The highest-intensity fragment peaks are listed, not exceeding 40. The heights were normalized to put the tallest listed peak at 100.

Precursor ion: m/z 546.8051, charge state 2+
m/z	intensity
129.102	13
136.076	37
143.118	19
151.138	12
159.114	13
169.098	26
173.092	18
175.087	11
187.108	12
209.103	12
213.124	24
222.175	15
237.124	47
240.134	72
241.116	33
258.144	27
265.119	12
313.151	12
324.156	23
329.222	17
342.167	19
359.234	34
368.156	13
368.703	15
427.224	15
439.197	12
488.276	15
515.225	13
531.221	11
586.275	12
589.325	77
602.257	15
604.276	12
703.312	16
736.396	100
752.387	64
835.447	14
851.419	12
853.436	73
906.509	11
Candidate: VSAVPTNMAAK(+4) 0.99
Elemental formula: C46H77[2H]4N13O15S
Monoisotopic mass: 1091.5947 Da
Precursor mass error: +0.9 ppm
Explained intensity: 40%
Stretches of unproven order: V1-S2, P5-A9
Ions assigned:
129.102	13	unassigned
136.076	37	unassigned
143.118	19	unassigned
151.138	12	y1
159.114	13	a2
169.098	26	b2-H2O
173.092	18	unassigned
175.087	11	unassigned
187.108	12	b2
209.103	12	unassigned
213.124	24	unassigned
222.175	15	y2
237.124	47	unassigned
240.134	72	b3-H2O
241.116	33	unassigned
258.144	27	b3
265.119	12	unassigned
313.151	12	internal-PTN
324.156	23	unassigned
329.222	17	unassigned
342.167	19	unassigned
359.234	34	unassigned
368.156	13	unassigned
368.703	15	y7²⁺
427.224	15	unassigned
439.197	12	unassigned
488.276	15	unassigned
515.225	13	internal-PTNMA
531.221	11	unassigned
586.275	12	unassigned
589.325	77	unassigned
602.257	15	unassigned
604.276	12	unassigned
703.312	16	unassigned
736.396	100	y7
752.387	64	unassigned
835.447	14	unassigned
851.419	12	unassigned
853.436	73	b9-H2O
906.509	11	y9

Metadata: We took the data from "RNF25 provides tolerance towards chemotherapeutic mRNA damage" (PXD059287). Species: Homo sapiens. The study asks how cells tolerate RNA damage caused by the chemotherapeutic nucleoside analogue azacytidine, and identifies RNF25 as a resistance factor and GCN1/GCN2 as mediators of the integrated stress response. Triple-SILAC-labelled HAP1 cells of different genotypes (control AAVS, RNF25, GCN1 or GCN2 knockout) were treated with cytidine or azacytidine for 4 hours. Labels were pooled, and ubiquitylome (diGly) and phosphoproteome enrichments were analysed. Sample details: strain: HAP1; material: cells; dose: 5 µM; time: 4 hours; extract: diGly (ubiquitin remnant) peptide enrichment. The peptides come from proteins digested with trypsin. The instrument in this experiment was Q Exactive Plus; ions were fragmented by HCD.